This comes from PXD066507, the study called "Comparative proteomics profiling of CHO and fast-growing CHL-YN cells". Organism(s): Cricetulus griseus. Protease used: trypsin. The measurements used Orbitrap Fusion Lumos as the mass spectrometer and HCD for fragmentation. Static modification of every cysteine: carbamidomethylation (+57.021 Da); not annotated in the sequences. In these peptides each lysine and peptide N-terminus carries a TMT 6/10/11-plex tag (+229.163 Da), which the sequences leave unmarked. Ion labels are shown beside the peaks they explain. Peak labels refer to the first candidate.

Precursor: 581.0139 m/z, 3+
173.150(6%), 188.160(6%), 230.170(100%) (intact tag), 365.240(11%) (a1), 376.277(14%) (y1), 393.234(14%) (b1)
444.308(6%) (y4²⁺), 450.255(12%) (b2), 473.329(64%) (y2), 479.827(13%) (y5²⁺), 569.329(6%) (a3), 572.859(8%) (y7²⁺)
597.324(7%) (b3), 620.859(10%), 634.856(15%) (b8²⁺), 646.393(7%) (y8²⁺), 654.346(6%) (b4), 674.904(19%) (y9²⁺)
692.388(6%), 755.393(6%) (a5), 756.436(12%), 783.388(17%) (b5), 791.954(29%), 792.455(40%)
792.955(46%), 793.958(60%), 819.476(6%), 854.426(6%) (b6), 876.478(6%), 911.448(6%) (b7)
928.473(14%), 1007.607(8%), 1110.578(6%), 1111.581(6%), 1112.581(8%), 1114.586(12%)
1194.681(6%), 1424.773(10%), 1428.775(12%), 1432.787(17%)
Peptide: YGFGEAGKPK, 0.99
Modifications: only the fixed ones | Elemental formula: C73[13C]12H132N15[15N]3O20 | Monoisotopic mass: 1740.0179 Da | Mass error: +1.1 ppm | Intensity explained: 51% | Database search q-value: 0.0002 | Order taken from the database: none